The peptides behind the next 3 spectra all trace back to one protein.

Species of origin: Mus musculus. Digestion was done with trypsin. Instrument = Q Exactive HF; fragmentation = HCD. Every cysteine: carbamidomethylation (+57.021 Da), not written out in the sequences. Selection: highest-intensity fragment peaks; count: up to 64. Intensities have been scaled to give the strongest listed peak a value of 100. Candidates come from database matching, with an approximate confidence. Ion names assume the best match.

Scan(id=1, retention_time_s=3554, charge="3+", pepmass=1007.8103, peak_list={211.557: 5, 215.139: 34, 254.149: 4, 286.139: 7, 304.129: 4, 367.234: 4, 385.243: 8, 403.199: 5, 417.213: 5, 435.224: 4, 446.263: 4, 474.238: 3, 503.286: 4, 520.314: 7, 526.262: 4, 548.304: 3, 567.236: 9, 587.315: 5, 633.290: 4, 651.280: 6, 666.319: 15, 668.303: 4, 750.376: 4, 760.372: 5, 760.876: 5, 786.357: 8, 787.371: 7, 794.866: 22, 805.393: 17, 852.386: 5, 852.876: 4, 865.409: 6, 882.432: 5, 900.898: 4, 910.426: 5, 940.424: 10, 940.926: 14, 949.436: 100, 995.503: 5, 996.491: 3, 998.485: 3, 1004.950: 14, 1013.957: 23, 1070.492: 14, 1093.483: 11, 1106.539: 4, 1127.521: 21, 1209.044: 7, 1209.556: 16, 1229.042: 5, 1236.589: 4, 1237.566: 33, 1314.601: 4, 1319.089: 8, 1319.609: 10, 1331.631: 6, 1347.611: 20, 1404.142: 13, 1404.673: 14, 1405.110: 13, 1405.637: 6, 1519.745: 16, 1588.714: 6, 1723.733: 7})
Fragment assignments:
- y7, 805.393
- y7^2, 403.199
- y12, 1331.631
- y12^2, 666.319
- y14, 1588.714
- y14^2, 794.866
- y15^2, 852.386
- y16^2, 900.898
- y17^2, 949.436
- y18^2, 1013.957
- y19^2, 1070.492
- y20^2, 1127.521
- y21^2, 1209.044
- y22^2, 1237.566
- y23^2, 1319.089
- y24^2, 1347.611
- y25^2, 1404.142
- b2, 215.139
- b4, 385.243
- b5, 548.304
- b8, 882.432
- b9, 995.503
- y7-H2O, 787.371
- y12-NH3, 1314.601
- y14-NH3^2, 786.357
- y17-H2O^2, 940.424
- y17-NH3^2, 940.926
- y18-H2O^2, 1004.950
- y22-NH3^2, 1229.042
- b4-H2O, 367.234
- b6-H2O, 587.315
- b7-H2O, 750.376
- b8-NH3, 865.409
- b10-H2O, 1106.539
- a5, 520.314
- PPDQE internal, 567.236
- y21^2+i, 1209.556
Likeliest peptide: TLLGYGYNIEPPDQEPSQVDSQSRGDR, probability 99%

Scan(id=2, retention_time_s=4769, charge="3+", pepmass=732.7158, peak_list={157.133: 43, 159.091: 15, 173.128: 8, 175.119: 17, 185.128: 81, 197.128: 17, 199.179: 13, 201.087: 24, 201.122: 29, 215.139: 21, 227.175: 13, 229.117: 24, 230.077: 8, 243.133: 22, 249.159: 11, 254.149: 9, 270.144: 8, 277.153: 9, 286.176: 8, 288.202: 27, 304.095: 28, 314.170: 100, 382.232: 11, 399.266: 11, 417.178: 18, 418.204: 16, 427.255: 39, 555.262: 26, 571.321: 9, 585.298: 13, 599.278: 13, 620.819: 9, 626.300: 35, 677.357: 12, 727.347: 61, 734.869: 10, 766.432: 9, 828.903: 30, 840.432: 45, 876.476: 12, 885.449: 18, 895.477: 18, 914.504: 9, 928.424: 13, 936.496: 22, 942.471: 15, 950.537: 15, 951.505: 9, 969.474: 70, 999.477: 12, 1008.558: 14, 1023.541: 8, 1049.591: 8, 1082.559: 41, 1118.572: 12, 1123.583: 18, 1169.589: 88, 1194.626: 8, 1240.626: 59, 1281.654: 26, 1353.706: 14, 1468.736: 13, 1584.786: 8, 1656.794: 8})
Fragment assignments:
- y1, 175.119
- y3, 418.204
- y4, 555.262
- y5, 626.300
- y6, 727.347
- y7, 840.432
- y8, 969.474
- y9, 1082.559
- y10, 1169.589
- y10^2, 585.298
- y11, 1240.626
- y11^2, 620.819
- y12, 1353.706
- y12^2, 677.357
- y13, 1468.736
- y13^2, 734.869
- y15, 1656.794
- y15^2, 828.903
- y16^2, 885.449
- b2, 185.128
- b3, 314.170
- b4, 427.255
- a2, 157.133
- a3, 286.176
- SL-CO internal, 173.128
- IT-H2O internal, 197.128
- LL-CO internal, 199.179
- AE internal, 201.087
- SL internal, 201.122
- IT internal, 215.139
- LL internal, 227.175
- DL internal, 229.117
- EL internal, 243.133
- GMD internal, 304.095
- LGMD internal, 417.178
Likeliest peptide: IAELLGMDLASLEITAHNER, probability 99%

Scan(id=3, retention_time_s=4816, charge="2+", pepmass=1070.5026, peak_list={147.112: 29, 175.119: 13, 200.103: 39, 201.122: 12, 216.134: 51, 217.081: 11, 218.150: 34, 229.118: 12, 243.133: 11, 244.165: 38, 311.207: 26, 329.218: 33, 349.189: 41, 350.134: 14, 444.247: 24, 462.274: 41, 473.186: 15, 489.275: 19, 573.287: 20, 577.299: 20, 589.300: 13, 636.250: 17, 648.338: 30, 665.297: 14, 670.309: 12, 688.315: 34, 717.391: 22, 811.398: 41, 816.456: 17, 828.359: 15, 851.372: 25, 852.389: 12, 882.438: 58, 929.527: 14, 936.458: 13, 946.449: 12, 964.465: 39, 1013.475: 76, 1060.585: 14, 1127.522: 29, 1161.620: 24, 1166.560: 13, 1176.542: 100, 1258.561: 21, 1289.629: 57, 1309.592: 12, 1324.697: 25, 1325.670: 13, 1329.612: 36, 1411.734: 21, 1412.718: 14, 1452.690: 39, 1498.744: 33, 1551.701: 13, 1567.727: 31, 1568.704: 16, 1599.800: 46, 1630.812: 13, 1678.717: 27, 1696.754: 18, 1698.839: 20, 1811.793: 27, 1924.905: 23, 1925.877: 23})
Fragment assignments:
- y1, 147.112
- y2, 218.150
- y3, 349.189
- y4, 462.274
- y5, 577.299
- y6, 648.338
- y7, 811.398
- y8, 882.438
- y9, 1013.475
- y10, 1176.542
- y11, 1289.629
- y12, 1452.690
- y13, 1567.727
- y14, 1696.754
- y15, 1811.793
- b2, 216.134
- b3, 329.218
- b4, 444.247
- b5, 573.287
- b6, 688.315
- b7, 851.372
- b8, 964.465
- b9, 1127.522
- b10, 1258.561
- b11, 1329.612
- b11^2, 665.297
- b14, 1678.717
- y2-NH3, 201.122
- b3-H2O, 311.207
- b6-H2O, 670.309
- b8-H2O, 946.449
- LD internal, 229.118
- YAD internal, 350.134
- LDED internal, 473.186
Likeliest peptide: SKLDEDYLYMAYADIMAK, probability 99%

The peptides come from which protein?
Ryanodine receptor 1 (Ryr1, E9PZQ0).